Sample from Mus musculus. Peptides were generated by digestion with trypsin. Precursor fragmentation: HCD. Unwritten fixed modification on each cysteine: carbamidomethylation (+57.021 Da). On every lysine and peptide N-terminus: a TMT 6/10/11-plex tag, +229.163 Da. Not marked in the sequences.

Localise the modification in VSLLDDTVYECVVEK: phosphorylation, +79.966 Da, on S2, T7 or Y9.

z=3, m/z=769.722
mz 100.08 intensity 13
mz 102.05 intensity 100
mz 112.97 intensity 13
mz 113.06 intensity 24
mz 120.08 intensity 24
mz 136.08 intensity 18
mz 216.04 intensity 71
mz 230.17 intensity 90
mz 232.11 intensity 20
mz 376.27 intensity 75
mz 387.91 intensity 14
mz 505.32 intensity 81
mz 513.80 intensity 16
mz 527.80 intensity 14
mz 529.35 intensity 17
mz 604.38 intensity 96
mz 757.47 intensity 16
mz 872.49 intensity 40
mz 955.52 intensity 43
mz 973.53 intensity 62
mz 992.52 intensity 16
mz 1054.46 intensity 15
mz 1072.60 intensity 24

The modification must be on Y9, not on T7, to fit b7 at 973.53 and b8 at 1072.60. A fit to b6 at 872.49, b7 at 973.53 and b8 at 1072.60 is obtained with Y9 and not with S2. Localized to Y9: VSLLDDTVY(+79.97)ECVVEK.

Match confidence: very high, 99%
Ions assigned: 102.05 is imm. E; 604.38 is y3; 230.17 is tag ion; 505.32 is y2; 376.27 is y1; 216.04 is imm. Y(ph); 973.53 is b7; 955.52 is b7-H2O; 872.49 is b6; 1072.60 is b8; 136.08 is imm. Y; 529.35 is b3; 757.47 is b5; 992.52 is y6